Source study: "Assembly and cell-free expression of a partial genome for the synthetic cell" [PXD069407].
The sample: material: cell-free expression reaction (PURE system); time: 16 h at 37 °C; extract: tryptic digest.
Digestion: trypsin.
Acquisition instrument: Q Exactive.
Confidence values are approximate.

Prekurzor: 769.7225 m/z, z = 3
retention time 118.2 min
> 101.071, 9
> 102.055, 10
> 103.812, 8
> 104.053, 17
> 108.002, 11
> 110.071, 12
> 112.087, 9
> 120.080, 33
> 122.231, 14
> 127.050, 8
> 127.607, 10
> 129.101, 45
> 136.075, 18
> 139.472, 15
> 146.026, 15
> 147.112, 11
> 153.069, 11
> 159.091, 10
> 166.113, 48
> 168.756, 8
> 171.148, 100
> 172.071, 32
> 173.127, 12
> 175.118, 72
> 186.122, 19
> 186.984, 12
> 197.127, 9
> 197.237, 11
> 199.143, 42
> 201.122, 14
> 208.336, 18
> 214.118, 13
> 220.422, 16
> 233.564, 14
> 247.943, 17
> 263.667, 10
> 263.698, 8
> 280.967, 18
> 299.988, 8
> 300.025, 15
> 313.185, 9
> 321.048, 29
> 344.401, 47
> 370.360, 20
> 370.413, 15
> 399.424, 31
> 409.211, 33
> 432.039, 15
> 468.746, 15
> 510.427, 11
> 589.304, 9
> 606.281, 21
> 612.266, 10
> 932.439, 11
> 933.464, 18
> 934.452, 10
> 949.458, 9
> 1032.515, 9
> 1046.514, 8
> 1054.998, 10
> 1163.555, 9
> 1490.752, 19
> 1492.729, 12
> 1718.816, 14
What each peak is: 175.12 y1 +R, 166.11 y2^2 +R, 589.30 y4 +EE, 409.21 y6^2 +ID, 932.44 y7 +D, 1055.00 y18^2, 199.14 b2 +VV, 313.19 b3 +N, 606.28 b6 +VGD(+21.98), 933.46 b9 +VVE, 1032.52 b10 +V, 1163.56 b11 +M, 1490.75 b14 +VLD, 1046.51 y18-NH3^2, 171.15 a2, 102.06 imm(E), 104.05 imm(M), 112.09 imm(R-NH3)
Peptide: VVNVGDVVEVMVLDIDEERR with a sodium ion in place of a proton (+21.982 Da); the site is not settled
Posterior probability: 90%
Protein match: Small ribosomal subunit protein bS1 (rpsA, P0AG69)
Residues: 321-340
Measured neutral mass: 2306.146 Da